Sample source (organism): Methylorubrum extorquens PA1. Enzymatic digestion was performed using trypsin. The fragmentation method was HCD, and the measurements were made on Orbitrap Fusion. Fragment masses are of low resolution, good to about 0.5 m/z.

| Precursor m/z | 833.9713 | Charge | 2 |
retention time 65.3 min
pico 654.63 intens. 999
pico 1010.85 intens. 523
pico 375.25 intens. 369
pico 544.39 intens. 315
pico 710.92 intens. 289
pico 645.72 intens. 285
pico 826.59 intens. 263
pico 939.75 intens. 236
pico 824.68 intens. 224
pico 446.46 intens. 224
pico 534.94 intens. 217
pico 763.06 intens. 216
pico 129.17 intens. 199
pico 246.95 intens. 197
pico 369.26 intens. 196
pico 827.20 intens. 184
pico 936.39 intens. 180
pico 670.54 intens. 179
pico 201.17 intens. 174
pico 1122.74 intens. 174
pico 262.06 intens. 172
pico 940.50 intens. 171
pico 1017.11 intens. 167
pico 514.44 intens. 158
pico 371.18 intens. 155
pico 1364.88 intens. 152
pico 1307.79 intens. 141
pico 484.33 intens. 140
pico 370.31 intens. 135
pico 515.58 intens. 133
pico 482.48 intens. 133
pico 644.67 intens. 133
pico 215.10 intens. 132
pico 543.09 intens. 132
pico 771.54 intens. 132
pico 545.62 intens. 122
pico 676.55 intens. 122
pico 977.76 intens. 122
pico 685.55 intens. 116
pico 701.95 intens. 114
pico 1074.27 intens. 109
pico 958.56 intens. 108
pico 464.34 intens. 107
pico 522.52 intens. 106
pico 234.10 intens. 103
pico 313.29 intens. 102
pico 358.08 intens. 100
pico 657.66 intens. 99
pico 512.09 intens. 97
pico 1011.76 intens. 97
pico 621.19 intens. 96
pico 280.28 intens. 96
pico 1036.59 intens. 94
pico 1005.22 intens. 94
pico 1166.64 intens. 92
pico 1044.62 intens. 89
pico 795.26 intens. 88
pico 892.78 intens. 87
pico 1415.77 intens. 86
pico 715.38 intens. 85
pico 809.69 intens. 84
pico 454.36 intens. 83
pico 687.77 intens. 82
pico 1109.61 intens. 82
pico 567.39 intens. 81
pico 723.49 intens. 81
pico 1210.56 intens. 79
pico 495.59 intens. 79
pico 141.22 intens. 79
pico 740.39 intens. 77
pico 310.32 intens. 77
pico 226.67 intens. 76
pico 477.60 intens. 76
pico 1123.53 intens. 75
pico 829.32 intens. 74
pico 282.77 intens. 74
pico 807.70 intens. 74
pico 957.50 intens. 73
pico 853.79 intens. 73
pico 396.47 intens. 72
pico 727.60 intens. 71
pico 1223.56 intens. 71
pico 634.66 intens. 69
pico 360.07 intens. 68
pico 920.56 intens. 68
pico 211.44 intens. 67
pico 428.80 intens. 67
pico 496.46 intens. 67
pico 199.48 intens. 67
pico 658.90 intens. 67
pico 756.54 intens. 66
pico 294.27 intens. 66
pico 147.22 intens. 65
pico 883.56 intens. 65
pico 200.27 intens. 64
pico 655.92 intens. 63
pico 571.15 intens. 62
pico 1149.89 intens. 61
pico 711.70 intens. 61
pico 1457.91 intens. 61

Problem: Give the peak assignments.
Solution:
ion	m/z
y1 +K	147.22
y5	514.44
y6 +R	670.54
y7 +G	727.60
y8 +V	826.59
y9 +I	939.75
y10 +A	1010.85
y11 +V	1109.61
y13 +PT	1307.79
y13 2+	654.63
b2 +MD	246.95
b6	657.66
b13	1364.88
y1-H2O	129.17
y10 M+1	1011.76

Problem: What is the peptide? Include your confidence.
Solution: MDLPTVAIVGRPNVGK - confident

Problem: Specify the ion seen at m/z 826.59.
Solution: Identity of m/z 826.59: y8 - the last 8 residues (VGRPNVGK), charge 1+.

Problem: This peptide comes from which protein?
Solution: GTPase Der (engA, A0A1S1P018), residues 1 to 16.

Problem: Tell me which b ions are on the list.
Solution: b2, b6 and b13.